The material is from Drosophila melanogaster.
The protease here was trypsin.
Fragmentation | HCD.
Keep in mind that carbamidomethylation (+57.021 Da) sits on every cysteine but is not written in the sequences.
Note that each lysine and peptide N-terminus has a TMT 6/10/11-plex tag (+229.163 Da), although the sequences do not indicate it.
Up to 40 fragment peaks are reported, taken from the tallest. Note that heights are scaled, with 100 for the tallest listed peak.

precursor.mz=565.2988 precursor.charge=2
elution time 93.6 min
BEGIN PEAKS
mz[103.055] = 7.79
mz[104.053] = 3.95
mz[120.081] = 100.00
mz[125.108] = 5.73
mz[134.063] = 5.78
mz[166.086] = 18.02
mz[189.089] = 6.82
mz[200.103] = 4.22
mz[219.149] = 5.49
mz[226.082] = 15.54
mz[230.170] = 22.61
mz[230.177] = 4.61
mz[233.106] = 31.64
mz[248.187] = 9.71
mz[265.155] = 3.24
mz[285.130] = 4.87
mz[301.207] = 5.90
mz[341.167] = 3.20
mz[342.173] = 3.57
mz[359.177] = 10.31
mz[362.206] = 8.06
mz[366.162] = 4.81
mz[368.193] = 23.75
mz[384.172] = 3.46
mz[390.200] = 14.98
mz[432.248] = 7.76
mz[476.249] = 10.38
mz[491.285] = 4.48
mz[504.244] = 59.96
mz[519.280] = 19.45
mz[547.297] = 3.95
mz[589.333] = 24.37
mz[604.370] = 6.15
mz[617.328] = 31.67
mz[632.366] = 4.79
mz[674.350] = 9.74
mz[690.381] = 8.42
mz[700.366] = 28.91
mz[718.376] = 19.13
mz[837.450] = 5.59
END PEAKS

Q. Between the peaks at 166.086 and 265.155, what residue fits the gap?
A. With a residue mass of 99.068, valine (V) matches the gap of 99.069.

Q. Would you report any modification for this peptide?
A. No.

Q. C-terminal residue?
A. F (phenylalanine).

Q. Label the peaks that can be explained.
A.
immonium F: 120.081
y1+: 166.086
intact tag: 230.170
y2+: 265.155
a1+: 362.206
b1+: 390.200
a2+: 476.249
b2+: 504.244
a3+: 589.333
b3+: 617.328
a4+: 690.381
b4-H2O+: 700.366
b4+: 718.376

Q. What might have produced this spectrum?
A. CNLTFVF [99%]

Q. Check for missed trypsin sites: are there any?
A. No missed sites.